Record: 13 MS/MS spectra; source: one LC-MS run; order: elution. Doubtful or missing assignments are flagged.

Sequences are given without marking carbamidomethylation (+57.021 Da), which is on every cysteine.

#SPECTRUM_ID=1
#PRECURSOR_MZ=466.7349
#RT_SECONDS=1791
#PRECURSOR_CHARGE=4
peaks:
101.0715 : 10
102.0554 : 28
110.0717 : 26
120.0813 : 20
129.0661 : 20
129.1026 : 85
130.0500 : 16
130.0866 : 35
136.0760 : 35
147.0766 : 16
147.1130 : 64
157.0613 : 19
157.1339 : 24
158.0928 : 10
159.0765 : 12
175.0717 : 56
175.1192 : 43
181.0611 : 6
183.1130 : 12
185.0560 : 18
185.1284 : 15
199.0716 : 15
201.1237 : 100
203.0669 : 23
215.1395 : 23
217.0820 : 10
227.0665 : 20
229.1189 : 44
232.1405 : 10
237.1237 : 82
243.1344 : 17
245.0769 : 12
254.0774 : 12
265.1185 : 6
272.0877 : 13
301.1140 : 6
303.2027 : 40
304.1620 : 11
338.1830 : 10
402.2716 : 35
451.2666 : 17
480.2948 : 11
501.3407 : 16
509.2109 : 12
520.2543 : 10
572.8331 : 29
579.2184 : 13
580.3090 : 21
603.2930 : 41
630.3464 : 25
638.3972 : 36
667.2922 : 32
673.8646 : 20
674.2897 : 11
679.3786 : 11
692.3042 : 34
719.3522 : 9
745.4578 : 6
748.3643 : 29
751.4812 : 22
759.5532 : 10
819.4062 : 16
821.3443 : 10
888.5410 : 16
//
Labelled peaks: no assignments
Peptide: unassigned

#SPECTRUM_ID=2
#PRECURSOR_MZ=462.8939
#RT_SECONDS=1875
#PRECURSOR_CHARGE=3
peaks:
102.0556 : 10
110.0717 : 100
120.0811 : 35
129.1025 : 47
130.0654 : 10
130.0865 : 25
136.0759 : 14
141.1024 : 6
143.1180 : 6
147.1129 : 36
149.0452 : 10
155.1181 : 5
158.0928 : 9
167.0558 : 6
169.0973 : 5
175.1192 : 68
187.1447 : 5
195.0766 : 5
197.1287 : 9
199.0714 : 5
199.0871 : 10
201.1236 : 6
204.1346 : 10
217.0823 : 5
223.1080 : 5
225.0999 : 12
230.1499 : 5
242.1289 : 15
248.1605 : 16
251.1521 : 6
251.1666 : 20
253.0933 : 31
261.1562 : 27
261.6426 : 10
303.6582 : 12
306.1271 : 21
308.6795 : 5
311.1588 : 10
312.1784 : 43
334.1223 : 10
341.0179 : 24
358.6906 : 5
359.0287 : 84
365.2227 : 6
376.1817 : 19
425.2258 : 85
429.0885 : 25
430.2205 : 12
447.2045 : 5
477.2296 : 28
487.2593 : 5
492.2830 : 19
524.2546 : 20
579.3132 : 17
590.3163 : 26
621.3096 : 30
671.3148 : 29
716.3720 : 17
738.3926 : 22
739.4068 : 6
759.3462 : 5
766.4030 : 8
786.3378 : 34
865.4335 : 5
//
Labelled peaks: no assignments
Peptide: no reliable match
A peptide near this m/z would explain some peaks: RGGPGPPFPPDHR, charge 3, m/z 462.91; its peaks: y_1 175.12, y_2 312.18, b_5 425.23, y_4 524.25, y_5 621.31, b_8 766.40, y_7 865.43

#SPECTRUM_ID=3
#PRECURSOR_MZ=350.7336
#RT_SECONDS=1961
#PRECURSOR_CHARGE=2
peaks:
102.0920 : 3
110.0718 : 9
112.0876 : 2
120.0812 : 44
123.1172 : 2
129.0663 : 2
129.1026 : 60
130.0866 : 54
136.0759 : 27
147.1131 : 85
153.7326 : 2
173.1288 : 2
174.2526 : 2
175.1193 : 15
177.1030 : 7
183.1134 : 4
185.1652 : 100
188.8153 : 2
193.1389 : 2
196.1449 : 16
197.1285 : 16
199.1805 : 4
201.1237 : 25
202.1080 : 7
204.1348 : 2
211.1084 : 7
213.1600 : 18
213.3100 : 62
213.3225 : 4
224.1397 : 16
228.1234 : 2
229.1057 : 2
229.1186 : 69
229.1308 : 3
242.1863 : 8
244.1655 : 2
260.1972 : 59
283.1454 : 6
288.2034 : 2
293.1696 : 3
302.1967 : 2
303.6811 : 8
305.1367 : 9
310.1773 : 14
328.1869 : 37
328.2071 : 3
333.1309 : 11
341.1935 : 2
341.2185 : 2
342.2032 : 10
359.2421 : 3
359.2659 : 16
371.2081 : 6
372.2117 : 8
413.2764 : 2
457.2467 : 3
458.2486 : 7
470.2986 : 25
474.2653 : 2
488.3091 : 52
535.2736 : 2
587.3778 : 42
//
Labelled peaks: no assignments
Peptide: not identified

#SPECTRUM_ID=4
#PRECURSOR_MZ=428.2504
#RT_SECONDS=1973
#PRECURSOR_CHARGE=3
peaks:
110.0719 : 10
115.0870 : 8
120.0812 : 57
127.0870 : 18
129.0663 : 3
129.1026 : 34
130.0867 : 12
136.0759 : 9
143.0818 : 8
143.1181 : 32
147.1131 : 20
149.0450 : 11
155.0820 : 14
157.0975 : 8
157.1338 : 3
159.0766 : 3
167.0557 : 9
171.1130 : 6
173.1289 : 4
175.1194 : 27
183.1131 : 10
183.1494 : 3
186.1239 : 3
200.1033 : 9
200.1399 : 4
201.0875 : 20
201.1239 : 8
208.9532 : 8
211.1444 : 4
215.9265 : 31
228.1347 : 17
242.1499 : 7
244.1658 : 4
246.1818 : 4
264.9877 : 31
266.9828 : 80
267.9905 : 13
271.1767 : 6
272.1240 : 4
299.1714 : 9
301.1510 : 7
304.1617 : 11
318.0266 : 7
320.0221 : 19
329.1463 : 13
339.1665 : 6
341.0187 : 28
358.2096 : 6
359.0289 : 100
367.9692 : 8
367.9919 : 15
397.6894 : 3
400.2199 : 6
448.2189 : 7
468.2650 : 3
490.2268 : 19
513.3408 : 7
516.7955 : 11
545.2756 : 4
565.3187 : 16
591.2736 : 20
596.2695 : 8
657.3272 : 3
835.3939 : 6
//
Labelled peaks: no assignments
Peptide: unassigned

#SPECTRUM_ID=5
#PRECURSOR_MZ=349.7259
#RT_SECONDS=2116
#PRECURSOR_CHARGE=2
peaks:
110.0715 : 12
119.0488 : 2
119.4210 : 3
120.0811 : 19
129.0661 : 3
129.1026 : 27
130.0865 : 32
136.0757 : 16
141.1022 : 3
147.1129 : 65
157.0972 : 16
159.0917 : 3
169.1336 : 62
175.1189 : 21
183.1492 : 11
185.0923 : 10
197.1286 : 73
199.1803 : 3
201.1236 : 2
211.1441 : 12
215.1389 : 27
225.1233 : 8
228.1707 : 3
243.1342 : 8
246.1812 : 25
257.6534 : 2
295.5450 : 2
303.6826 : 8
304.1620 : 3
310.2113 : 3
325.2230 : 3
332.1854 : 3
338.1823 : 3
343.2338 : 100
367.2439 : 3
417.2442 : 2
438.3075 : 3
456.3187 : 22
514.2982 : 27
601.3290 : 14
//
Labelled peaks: no assignments
Peptide: no reliable match

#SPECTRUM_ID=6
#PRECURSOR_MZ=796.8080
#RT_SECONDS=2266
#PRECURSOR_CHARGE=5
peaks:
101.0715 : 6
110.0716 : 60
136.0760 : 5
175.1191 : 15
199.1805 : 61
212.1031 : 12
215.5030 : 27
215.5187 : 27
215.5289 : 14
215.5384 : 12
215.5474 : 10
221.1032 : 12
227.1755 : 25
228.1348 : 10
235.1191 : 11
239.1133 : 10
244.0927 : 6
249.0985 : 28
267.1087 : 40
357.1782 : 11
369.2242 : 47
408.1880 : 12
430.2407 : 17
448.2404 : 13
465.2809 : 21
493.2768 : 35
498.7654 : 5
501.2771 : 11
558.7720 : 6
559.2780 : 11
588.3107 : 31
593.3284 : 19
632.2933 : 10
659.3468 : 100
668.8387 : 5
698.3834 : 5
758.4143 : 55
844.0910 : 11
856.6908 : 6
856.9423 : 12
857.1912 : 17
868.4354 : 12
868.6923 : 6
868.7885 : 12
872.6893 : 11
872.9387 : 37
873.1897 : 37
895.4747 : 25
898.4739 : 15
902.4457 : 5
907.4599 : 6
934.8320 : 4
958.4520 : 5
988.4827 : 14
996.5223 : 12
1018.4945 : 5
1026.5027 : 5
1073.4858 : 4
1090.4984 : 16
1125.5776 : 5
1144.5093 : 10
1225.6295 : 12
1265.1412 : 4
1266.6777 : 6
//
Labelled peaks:
101.07: Imm-Q
110.07: Imm-H
175.12: y_1
199.18: a_2
221.10: int TH-H2O
227.18: b_2
228.13: int QV
235.12: int HP
239.11: int TH
249.10: int EH-H2O
267.11: int EH
357.18: int EQV
430.24: y_4
448.24: y_9^2
465.28: a_4
493.28: b_4
498.77: y_10^2
501.28: y_5
558.77: b_10^2
588.31: y_6
632.29: b_11^2
659.35: y_7
668.84: y_13-NH3^2
758.41: y_8
868.79: y_24^3
895.47: y_9
988.48: b_9
996.52: y_10
1225.63: y_12
Peptide: LIEHPSSSHQM(+15.99)LSEIRPQAIEQVQTQTHVASAPASR
Posterior probability: 90%
Alternative assignments: -
Chemical formula: C168H275N53O57S | Calculated mass: 3978.9970 Da | Matched intensity: 60% | Cleavages seen: 15 of 35

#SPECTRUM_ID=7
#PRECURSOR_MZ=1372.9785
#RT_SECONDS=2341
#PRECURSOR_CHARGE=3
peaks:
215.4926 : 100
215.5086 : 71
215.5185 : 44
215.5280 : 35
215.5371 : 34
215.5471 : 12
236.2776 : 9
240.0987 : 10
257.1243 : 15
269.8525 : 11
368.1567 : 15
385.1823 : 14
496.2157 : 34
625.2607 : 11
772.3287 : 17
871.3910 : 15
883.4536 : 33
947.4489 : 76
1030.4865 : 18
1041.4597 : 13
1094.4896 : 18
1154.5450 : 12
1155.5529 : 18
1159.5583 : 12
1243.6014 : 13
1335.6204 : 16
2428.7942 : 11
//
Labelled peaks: no assignments
Peptide: no reliable match

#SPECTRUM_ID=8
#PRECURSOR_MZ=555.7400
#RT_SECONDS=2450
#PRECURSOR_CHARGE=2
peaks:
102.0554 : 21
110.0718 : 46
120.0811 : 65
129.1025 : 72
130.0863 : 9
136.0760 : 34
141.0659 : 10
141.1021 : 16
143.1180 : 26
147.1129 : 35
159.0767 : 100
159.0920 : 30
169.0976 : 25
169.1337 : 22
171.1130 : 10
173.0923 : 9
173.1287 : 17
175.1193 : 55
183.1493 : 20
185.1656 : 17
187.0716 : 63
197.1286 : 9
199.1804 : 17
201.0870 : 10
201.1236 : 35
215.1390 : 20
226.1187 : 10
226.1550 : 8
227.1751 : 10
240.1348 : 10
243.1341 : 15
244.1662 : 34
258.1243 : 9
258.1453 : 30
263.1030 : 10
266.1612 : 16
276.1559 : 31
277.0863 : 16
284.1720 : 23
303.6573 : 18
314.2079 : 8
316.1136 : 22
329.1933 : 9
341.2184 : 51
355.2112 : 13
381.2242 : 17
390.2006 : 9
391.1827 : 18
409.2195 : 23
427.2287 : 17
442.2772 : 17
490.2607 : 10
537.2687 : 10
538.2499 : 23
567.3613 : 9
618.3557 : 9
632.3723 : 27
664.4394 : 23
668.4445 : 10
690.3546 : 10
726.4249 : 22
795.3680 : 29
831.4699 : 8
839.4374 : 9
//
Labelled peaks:
102.06: Imm-E
129.10: y_1-H2O
130.09: y_1-NH3
147.11: y_1
240.13: b_2-H2O
258.15: b_2
276.16: y_2
390.20: y_3
Peptide: KENSDM(+15.99)NEK
Posterior probability: 60%
Alternative assignments: -

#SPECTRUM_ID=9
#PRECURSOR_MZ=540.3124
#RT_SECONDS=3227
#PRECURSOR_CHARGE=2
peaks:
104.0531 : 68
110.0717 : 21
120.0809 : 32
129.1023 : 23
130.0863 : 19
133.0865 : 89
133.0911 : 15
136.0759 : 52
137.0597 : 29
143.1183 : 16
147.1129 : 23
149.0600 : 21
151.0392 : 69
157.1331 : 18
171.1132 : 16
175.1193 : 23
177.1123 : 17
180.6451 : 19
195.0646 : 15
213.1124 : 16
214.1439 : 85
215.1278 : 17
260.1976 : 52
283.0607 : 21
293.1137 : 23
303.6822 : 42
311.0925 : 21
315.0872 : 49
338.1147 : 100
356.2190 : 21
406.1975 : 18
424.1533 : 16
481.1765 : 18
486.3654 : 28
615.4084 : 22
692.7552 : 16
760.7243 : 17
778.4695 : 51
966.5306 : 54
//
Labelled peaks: no assignments
Peptide: no confident match

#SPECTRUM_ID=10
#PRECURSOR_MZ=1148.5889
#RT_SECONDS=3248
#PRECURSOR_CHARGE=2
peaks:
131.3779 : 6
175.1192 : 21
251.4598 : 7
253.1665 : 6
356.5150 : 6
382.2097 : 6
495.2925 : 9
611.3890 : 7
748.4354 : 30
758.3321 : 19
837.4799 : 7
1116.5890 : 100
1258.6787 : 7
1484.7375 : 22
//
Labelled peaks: no assignments
Peptide: no peptide assigned

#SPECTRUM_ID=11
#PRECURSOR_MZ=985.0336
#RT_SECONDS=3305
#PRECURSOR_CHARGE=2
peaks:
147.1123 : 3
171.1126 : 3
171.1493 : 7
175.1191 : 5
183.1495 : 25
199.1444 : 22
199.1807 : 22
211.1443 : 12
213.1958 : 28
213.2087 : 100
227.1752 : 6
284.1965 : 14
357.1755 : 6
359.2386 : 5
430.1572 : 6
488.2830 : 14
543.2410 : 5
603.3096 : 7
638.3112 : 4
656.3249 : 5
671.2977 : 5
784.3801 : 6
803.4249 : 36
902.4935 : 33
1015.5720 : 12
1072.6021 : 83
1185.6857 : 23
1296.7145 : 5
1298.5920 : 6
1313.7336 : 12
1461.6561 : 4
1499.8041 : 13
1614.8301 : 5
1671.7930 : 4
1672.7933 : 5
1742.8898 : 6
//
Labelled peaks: no assignments
Peptide: no confident match

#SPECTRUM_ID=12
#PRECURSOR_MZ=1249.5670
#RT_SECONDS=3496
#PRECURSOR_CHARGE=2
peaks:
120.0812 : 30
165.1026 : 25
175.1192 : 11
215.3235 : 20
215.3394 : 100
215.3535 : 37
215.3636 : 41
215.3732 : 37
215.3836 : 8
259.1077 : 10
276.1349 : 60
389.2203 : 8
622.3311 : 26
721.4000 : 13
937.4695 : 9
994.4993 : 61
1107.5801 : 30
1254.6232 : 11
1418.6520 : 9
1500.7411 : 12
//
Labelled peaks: no assignments
Peptide: unidentified

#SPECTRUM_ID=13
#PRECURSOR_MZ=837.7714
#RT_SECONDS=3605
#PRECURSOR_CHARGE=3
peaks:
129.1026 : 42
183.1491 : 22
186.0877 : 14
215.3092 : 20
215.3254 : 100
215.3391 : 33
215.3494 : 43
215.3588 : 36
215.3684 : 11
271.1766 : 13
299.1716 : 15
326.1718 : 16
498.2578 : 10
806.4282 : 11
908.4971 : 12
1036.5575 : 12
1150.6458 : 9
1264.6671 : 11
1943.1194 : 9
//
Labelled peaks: no assignments
Peptide: no reliable match

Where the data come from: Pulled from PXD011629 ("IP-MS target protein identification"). Recorded for this sample: material: SDS-PAGE gel band of immunoprecipitate; treatment: immunoprecipitation with monoclonal antibody; extract: antibody pull-down, in-gel digest. The digestion used trypsin. Fragmentation: HCD.